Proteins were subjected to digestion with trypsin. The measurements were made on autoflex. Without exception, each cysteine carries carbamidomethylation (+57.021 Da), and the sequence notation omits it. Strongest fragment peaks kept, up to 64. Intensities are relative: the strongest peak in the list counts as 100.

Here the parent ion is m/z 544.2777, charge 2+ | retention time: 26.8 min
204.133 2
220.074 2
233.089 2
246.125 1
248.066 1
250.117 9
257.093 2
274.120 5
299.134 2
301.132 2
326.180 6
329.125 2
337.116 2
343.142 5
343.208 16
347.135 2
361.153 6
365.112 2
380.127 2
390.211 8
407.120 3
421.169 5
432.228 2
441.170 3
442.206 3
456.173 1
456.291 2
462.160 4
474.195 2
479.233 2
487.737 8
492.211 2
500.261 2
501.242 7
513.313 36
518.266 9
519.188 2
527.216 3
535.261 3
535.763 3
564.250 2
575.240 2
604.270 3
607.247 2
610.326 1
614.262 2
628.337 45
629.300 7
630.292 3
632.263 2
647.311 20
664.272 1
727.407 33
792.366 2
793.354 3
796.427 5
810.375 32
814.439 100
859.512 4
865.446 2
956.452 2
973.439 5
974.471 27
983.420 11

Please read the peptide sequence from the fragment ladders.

A precursor at m/z 544.2777 with charge 2+ means a neutral mass of 1086.541 Da.

y ions in order from the C-terminus, measured from water plus a proton (19.018):
y(n) 343.208: +324.190 = a gap, left open
y(n) 456.291: +113.083 = L/I
y(n) 513.313: +57.022 = G
y(n) 628.337: +115.024 = D
y(n) 727.407: +99.070 = V
y(n) 814.439: +87.032 = S
y(n) 974.471: +160.032 = C(+57.02)
From the last y ion to the intact peptide (MH+): 113.08 = L/I

b ladder, starting at 1.007 for a proton, read from the N-terminus:
b2 274.120: +273.113 = perhaps C(+57.02) + L/I, or S + W (order unknown)
b3 361.153: +87.033 = S
b5 575.240: +214.087 = perhaps D + V (order unknown)
b6 632.263: +57.023 = G

Result: LCSVDGL[324.190], incomplete where a mass is shown. L = Leu or Ile.

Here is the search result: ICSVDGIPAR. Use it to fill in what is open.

324.190: PAR, 324.191 by calculation
Calculated mass 1086.549 Da; observed 1086.541 Da.

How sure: near certain
Marked peaks: [(343.208, "y3"), (456.291, "y4"), (513.313, "y5"), (628.337, "y6"), (727.407, "y7"), (814.439, "y8"), (974.471, "y9"), (487.737, "y9(2+)"), (274.120, "b2"), (361.153, "b3"), (575.240, "b5"), (632.263, "b6"), (326.180, "y3-NH3"), (610.326, "y6-H2O"), (796.427, "y8-H2O"), (956.452, "y9-H2O"), (343.142, "b3-H2O"), (442.206, "b4-H2O"), (614.262, "b6-H2O"), (246.125, "a2"), (604.270, "a6"), (535.763, "precursor-NH3(2+)"), (329.125, "internal CSV-H2O"), (347.135, "internal CSV"), (462.160, "internal CSVD")]
Looks chimeric with: NYYEQWGK (2+), giving y2 204.133, y3 390.211, y4 518.266, y5 647.311, y6 810.375, y7 973.439